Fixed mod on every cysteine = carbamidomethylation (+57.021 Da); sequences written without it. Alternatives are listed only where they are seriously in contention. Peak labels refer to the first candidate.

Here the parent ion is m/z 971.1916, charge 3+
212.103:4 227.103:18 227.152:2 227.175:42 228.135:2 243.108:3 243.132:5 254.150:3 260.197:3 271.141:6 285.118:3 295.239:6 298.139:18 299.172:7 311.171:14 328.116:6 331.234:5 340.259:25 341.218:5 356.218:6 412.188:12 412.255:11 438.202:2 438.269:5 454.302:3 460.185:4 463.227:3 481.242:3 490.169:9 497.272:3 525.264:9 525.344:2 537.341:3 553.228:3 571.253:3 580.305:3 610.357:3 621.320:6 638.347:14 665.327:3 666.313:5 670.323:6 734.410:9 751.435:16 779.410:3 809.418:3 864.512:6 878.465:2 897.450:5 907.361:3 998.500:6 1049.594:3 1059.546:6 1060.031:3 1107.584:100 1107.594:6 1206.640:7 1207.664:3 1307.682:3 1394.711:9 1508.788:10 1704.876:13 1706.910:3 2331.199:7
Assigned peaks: 438.269 is y_3 +YKK, 537.341 is y_4 +V, 897.450 is y_7 +CAE, 1107.584 is y_9 +PI, 1206.640 is y_10 +V, 1307.682 is y_11 +T, 1394.711 is y_12 +S, 1508.788 is y_13 +N, 1704.876 is y_15 +PV, 1207.664 is b_12, 438.202 is b_5-H2O, 553.228 is b_6-NH3, 665.327 is b_7-H2O, 666.313 is b_7-NH3, 228.135 is a_3, 298.139 is int(APE), 299.172 is int(ANL), 311.171 is int(NPV), 340.259 is int(LLI), 341.218 is int(NLL), 412.255 is int(ANLL), 454.302 is int(NLLI), 460.185 is int(CAEV), 525.264 is int(PEANL), 571.253 is int(PICAE), 638.347 is int(PEANLL), 670.323 is int(PICAEV)
Likeliest peptide: SAPEANLLIIANPVNSTVPICAEVYKK
Certainty: 0.90
Close rivals: none in contention
PTMs: only the fixed ones
Monoisotopic mass: 2910.5525 Da
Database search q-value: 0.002
Protein match: Malate dehydrogenase (BJF96_g5591, A0A2J8CJ05)
Species: Verticillium dahliae
Neutral mass: 2910.553 Da
Cleavage: one end was not made by the enzyme
Order taken from the database: S1-N12, P13-V14, P19-I20, C21-E23, Y25-K27

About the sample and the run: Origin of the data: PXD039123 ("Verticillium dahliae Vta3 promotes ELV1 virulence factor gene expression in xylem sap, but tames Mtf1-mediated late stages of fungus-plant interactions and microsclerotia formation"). Taxonomy: Verticillium dahliae JR2. Mycelium grown 5 days in potato dextrose medium; protein extraction, GFP-Trap agarose pull-down, chloroform-methanol extraction, trypsin digest with RapiGest, StageTip cleanup; nanoLC-MS/MS on Q Exactive HF (HCD), MaxQuant/Perseus label-free analysis. Digestion: trypsin. Spectra were acquired on Q Exactive HF. Note that fragments of known charge are reported as if singly charged.